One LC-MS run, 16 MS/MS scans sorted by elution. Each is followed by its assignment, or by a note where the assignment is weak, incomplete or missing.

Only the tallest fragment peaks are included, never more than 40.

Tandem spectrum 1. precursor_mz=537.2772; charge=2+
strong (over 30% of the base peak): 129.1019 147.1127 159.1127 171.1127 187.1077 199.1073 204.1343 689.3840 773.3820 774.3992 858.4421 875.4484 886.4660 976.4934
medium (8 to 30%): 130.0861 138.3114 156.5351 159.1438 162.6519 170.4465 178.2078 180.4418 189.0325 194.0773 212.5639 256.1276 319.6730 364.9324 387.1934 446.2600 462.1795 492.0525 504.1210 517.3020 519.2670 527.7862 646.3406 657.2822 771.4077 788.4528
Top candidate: PTTQEALEGK
Probability correct: 0.99
Taxon: Flavobacterium johnsoniae
Peaks accounted for: y1-H2O 129.1019, y1-NH3 130.0861, y1 147.1127, a2 171.1127, y2-NH3 187.1077, b2 199.1073, y2 204.1343, y4 446.2600, y5 517.3020, y6 646.3406, y7 774.3992, y8 875.4484, y9 976.4934

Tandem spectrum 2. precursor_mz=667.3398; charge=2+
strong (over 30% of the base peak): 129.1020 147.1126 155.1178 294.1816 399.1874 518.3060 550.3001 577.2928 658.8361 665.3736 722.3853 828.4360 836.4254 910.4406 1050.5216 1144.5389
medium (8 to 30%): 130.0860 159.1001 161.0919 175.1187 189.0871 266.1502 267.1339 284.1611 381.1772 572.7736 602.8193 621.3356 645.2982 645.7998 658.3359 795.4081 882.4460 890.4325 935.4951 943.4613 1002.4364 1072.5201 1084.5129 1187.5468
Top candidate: [Delta:H(2)C(2)]-EKDVNTAGAQFK
Probability correct: 0.65
Peaks accounted for: y1-H2O 129.1020, y1-NH3 130.0860, y1 147.1126, b2-H2O 266.1502, b2-NH3 267.1339, b2 284.1611, y2 294.1816, b3-H2O 381.1772, b3 399.1874, y5 550.3001, y6 621.3356, precursor-H2O^2 658.3359, precursor-H2O^2 M+1 658.8361, y7 722.3853, y8 836.4254, y9 935.4951, y10 1050.5216

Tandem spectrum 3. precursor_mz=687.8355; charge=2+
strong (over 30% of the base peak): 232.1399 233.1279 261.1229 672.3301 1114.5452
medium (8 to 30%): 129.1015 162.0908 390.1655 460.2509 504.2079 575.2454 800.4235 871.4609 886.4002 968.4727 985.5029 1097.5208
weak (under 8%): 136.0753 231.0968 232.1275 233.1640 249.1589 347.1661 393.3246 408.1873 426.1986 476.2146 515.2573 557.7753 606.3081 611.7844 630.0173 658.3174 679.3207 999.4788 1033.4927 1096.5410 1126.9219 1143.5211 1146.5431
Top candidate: [Delta:H(2)C(2)]-YAENAKPDLDGR
Probability correct: 0.65
Peaks accounted for: imm. Y 136.0753, a1 162.0908, y2 232.1399, a2 233.1279, b2 261.1229, y3 347.1661, b3 390.1655, y4 460.2509, a4 476.2146, b4 504.2079, y10^2 557.7753, b5 575.2454, y6 672.3301, precursor-NH3^2 679.3207, y7 800.4235, y8 871.4609, y9-NH3 968.4727, y9 985.5029, y10-H2O 1096.5410, y10-NH3 1097.5208, y10 1114.5452, b10 1143.5211

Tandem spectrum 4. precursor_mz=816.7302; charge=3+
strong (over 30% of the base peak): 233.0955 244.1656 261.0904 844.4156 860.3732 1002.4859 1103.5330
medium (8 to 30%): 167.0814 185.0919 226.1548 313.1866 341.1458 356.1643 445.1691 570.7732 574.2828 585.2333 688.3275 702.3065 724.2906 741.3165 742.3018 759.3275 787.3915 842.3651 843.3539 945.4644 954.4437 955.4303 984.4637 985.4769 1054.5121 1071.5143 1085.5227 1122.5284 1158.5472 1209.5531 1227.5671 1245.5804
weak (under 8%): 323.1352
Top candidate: EMIDNKPSGVSSVTGTGVNNTDPK picked at isotope +1
Probability correct: 0.99
Taxon: Flavobacterium johnsoniae
Peaks accounted for: int(PS-H2O) 167.0814, int(PS) 185.0919, y2-H2O 226.1548, a2 233.0955, y2 244.1656, b2 261.0904, int(KPS) 313.1866, b3-H2O 356.1643, int(NNTD) 445.1691, b11-H2O^2 570.7732, y5 574.2828, b5-H2O 585.2333, y6 688.3275, y7 787.3915, y8 844.4156, y9 945.4644, b9-H2O 954.4437, y10 1002.4859, b10 1071.5143, y11-H2O 1085.5227, y11 1103.5330, b11 1158.5472, b12-H2O 1227.5671, b12 1245.5804

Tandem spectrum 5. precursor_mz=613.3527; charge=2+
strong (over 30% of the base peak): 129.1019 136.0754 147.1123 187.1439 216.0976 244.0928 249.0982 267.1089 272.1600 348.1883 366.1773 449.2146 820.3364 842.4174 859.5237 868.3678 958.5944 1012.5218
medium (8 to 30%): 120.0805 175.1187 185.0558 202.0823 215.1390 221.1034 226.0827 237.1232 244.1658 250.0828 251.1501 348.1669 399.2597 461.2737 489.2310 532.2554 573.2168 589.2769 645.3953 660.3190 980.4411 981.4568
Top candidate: EHVTIIALSNK picked at isotope +1
Probability correct: 0.99
Taxon: Flavobacterium johnsoniae
Peaks accounted for: y1-H2O 129.1019, y1 147.1123, b2-H2O 249.0982, b2 267.1089, int(ALS) 272.1600, b3-H2O 348.1669, y3 348.1883, b3 366.1773, int(TIIA) 399.2597, b4-H2O 449.2146, y4 461.2737, y6 645.3953, y8 859.5237, y9 958.5944

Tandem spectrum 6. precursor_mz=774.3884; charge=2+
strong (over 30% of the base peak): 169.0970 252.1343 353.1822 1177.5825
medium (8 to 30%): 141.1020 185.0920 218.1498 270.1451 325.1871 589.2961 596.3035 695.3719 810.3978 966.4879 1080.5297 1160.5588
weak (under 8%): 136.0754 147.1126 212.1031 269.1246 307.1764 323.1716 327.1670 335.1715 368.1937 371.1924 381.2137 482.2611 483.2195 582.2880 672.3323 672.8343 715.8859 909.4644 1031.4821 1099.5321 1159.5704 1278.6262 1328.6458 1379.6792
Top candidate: [Delta:H(2)C(2)]-AATTPNGVDVNTYAK
Probability correct: 0.85
Taxon: Flavobacterium johnsoniae
Peaks accounted for: imm. Y 136.0754, a2 141.1020, y1 147.1126, b2 169.0970, int(PN) 212.1031, y2 218.1498, b3-H2O 252.1343, int(PNG) 269.1246, b3 270.1451, b4-H2O 353.1822, int(PNGV) 368.1937, b4 371.1924, y3 381.2137, y4 482.2611, int(PNGVD) 483.2195, b6 582.2880, y11^2 589.2961, y5 596.3035, y6 695.3719, y7 810.3978, y8 909.4644, y9 966.4879, y10 1080.5297, y11-H2O 1159.5704, y11-NH3 1160.5588, y11 1177.5825, y12 1278.6262, y13 1379.6792

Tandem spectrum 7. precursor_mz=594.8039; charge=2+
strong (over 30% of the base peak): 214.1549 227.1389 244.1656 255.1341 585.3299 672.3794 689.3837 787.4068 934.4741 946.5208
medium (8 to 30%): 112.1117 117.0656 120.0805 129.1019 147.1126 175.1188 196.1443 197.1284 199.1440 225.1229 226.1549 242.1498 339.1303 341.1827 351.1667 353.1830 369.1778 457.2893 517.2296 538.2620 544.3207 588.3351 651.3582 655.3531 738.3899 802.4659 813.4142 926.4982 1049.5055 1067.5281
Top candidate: [Delta:H(2)C(2)]-IDFDQSGRPK
Probability correct: 0.90
Taxon: Flavobacterium johnsoniae
Peaks accounted for: a1 112.1117, imm. F 120.0805, y1-H2O 129.1019, y1 147.1126, y2-H2O 226.1549, a2 227.1389, y2 244.1656, b2 255.1341, y4 457.2893, b4 517.2296, y5 544.3207, y6-NH3 655.3531, y6 672.3794, y7 787.4068, y8 934.4741, y9 1049.5055

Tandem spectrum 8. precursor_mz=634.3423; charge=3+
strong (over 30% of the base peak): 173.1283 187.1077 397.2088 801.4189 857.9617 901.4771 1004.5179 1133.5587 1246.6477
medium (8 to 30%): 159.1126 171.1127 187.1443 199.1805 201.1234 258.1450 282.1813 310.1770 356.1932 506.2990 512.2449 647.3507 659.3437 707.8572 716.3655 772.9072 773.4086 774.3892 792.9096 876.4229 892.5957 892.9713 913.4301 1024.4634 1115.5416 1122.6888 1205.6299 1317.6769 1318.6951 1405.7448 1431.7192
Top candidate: VSIGLNALEKNN[Deamidated]HISYK
Probability correct: 0.60
Close rivals: VSIGLNALEKN[Deamidated]NHISYK, 0.35
The peaks do not settle the modification site.
Taxon: Flavobacterium johnsoniae
Peaks accounted for, assuming the first: a2 159.1126, int(IG) 171.1127, int(SI-CO) 173.1283, b2 187.1077, int(SI) 201.1234, int(EK) 258.1450, b3-H2O 282.1813, y2 310.1770, int(GLNA) 356.1932, y3 397.2088, y5 647.3507, y11^2 659.3437, y12-NH3^2 707.8572, y12^2 716.3655, y13^2 772.9072, y13^2 M+1 773.4086, y14-NH3^2 792.9096, y14^2 801.4189, y15^2 857.9617, y7 876.4229, y16-NH3^2 892.9713, y16^2 901.4771, y8 1004.5179, y9-H2O 1115.5416, y9 1133.5587, y10 1246.6477, y11 1317.6769, y12 1431.7192

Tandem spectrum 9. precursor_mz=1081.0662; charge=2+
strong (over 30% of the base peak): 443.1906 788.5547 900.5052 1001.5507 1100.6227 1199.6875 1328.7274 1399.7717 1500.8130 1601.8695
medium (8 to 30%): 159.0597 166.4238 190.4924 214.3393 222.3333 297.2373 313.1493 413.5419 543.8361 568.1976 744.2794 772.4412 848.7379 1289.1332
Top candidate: NTTSGVTTAEVVTGAAPKW[Oxidation]VR
Probability correct: 0.35
Peaks accounted for: b5-H2O 443.1906, y6 772.4412, y8 900.5052, y9 1001.5507, y10 1100.6227, y11 1199.6875, y12 1328.7274, y13 1399.7717, y14 1500.8130, y15 1601.8695

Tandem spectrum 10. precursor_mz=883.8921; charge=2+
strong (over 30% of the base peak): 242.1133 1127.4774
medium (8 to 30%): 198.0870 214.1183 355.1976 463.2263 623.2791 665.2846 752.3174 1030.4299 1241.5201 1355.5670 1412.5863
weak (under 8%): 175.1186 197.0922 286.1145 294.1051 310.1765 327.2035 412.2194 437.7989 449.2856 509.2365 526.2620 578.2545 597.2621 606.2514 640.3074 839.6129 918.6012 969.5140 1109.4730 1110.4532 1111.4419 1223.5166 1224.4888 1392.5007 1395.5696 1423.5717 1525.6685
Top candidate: [Delta:H(2)C(2)]-TNIGNNPFMSSDSSNR
Probability correct: 0.55
Peaks accounted for: y1 175.1186, a2 214.1183, b2 242.1133, int(GNN) 286.1145, a3 327.2035, b3 355.1976, b4 412.2194, y4 463.2263, b5-NH3 509.2365, b5 526.2620, y5 578.2545, b6-NH3 623.2791, b6 640.3074, y6 665.2846, y7 752.3174, y9 1030.4299, y10-H2O 1109.4730, y10-NH3 1110.4532, y10 1127.4774, y11-H2O 1223.5166, y11-NH3 1224.4888, y11 1241.5201, y12 1355.5670, y13-NH3 1395.5696, y13 1412.5863, y14 1525.6685

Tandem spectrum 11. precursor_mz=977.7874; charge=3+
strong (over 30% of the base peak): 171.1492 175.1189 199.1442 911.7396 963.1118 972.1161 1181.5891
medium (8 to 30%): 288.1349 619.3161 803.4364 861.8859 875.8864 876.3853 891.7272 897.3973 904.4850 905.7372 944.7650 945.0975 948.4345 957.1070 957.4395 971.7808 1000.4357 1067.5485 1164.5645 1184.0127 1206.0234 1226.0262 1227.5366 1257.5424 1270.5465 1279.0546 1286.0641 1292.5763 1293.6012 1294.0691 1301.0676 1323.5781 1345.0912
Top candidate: VVFGTINNTSTGTAGYENYTAISTNAAR with a potassium ion in place of a proton (+37.956 Da); the site is not settled
Probability correct: 0.40
Peaks accounted for: a2 171.1492, y1 175.1189, b2 199.1442, y6 619.3161, y8 803.4364, y16-H2O^2 861.8859, y9 904.4850, y26^3 911.7396, y27^3 944.7650, y27^3 M+1 945.0975, precursor-H2O^3 971.7808, precursor-NH3^3 972.1161, y10 1067.5485, y11-NH3 1164.5645, y11 1181.5891, y23-NH3^2 1206.0234

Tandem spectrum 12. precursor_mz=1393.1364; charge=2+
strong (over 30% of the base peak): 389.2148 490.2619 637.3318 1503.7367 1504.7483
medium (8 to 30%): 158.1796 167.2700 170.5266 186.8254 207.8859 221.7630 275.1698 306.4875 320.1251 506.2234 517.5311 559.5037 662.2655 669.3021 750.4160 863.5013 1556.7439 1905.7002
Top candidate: DVDGFYLNENDPENGNELIFTNQK
Probability correct: 0.90
Taxon: Flavobacterium johnsoniae
Peaks accounted for: y2 275.1698, int(DGF) 320.1251, y3 389.2148, y4 490.2619, y5 637.3318, y6 750.4160, y7 863.5013, y13 1503.7367, y13 M+1 1504.7483

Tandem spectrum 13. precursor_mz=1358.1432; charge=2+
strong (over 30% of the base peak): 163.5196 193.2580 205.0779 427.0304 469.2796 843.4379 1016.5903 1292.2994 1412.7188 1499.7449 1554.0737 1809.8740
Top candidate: TFNLEWNFYSPNSELISTGNQPR picked at isotope +1
Probability correct: 0.30
Close rivals: TFNLEWN[Deamidated]FYSPNSELISTGNQPR, 0.15; TFN[Deamidated]LEWNFYSPNSELISTGNQPR, 0.10
The extra dalton could be deamidation or an isotope peak.
Peaks accounted for, assuming the first: y13 1412.7188, y14 1499.7449, y16 1809.8740

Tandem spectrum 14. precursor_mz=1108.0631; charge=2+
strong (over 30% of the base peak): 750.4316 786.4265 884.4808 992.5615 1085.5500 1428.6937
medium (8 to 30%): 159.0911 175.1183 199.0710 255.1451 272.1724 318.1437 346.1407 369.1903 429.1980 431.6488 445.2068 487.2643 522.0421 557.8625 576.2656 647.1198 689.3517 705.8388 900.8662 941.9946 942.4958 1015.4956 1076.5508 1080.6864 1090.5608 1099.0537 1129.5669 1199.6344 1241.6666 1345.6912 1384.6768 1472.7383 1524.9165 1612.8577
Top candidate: TTEDRIQELINDWITNPR picked at isotope +1
Probability correct: 0.90
Taxon: Flavobacterium johnsoniae
Peaks accounted for: imm. W 159.0911, y1 175.1183, y2-NH3 255.1451, y2 272.1724, y3-NH3 369.1903, y4 487.2643, y6 786.4265, y14^2 884.4808, y15^2 941.9946, y15^2 M+1 942.4958, y8 1015.4956, precursor-NH3^2 1099.0537, b10 1199.6344, y10 1241.6666, b12 1428.6937

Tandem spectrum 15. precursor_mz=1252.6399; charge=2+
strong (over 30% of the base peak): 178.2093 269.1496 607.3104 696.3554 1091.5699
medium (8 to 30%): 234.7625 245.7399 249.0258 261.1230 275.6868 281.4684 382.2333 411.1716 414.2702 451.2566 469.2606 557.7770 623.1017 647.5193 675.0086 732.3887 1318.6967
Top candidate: [Delta:H(2)C(2)]-IELSSSAETEINLPYVTATASGPK
Probability correct: 0.40
Peaks accounted for: int(PY) 261.1230, b2 269.1496, b3 382.2333, b4-H2O 451.2566, b4 469.2606, b7-H2O 696.3554, y8 732.3887, y11 1091.5699, y13 1318.6967

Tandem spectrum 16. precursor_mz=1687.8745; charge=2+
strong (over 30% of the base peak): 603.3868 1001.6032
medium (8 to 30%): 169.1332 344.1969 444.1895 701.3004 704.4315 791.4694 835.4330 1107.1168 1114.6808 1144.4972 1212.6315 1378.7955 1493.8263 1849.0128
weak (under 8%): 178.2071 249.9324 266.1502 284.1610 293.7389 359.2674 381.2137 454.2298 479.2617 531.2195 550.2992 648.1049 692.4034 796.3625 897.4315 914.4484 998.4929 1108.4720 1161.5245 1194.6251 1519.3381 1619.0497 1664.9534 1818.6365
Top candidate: SC[Carbamidomethyl]PVSSTITNNPPAVNAGIDYTIPISTPFVLK picked at isotope +1
Probability correct: 0.90
Taxon: Flavobacterium johnsoniae
Peaks accounted for: int(PPA) 266.1502, int(PVS) 284.1610, int(PFV) 344.1969, y3 359.2674, b4 444.1895, int(PPAVN) 479.2617, b5 531.2195, int(PPAVNA) 550.2992, y5 603.3868, b7-H2O 701.3004, y6 704.4315, y7 791.4694, y9 1001.6032, y21^2 1107.1168, y10 1114.6808, b11-NH3 1144.4972, b11 1161.5245, y23-NH3^2 1212.6315, y12 1378.7955, y13 1493.8263, y17 1849.0128

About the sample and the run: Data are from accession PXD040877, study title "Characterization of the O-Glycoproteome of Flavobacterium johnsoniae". The biological source of the sample is Flavobacterium johnsoniae UW101. Sample conditions: strain: UW101; extract: SDS-PAGE gel bands, trypsin digest. Proteolysis was carried out with trypsin. The spectra were recorded on Orbitrap Fusion Lumos.